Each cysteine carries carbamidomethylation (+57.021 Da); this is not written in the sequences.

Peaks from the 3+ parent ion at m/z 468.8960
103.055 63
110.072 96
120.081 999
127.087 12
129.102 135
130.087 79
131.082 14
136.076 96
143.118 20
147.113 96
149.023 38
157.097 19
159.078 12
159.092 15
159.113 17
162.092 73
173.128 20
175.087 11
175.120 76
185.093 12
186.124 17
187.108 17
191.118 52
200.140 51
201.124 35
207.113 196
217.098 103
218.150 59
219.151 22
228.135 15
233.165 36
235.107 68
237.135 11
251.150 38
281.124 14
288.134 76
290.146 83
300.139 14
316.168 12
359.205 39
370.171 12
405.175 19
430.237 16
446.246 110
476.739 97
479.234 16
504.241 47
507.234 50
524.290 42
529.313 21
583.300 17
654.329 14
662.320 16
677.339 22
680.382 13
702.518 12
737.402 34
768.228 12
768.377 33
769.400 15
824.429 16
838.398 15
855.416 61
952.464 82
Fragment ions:
y(1) +K: 147.11
y(2) +A: 218.15
y(4) +PM: 446.25
y(5) +H: 583.30
y(6) +A: 654.33
y(7) +N: 768.38
y(8) +S: 855.42
y(9) +P: 952.46
y(9) 2+: 476.74
b(2) +FS: 235.11
y(1)-H2O: 129.10
y(1)-NH3: 130.09
y(2)-H2O: 200.14
y(2)-NH3: 201.12
y(8)-NH3: 838.40
b(2)-H2O: 217.10
b(3)-H2O: 288.13
a(2): 207.11
internal SA-CO: 131.08
internal PS-CO: 157.10
internal SA: 159.08
internal PS: 185.09
internal PMA: 300.14
internal AFP: 316.17
internal PSNA: 370.17
internal PSNAH: 507.23
imm(H): 110.07
imm(F): 120.08
Top candidate: FSAFPSNAHPMAK - very high
Theoretical neutral mass: 1403.6656 Da
Mass error: +0.4 ppm
Intensity explained: 70%
Bonds covered: 9 of 12
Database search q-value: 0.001
Taxon: Helicobacter pylori
Precursor neutral mass: 1403.666 Da
Residues whose order the peaks leave open: F1-S2, A3-F4, P10-M11

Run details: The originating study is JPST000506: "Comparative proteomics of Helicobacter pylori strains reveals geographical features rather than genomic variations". Experimental condition: organism: Helicobacter pylori. The enzyme used for digestion was trypsin.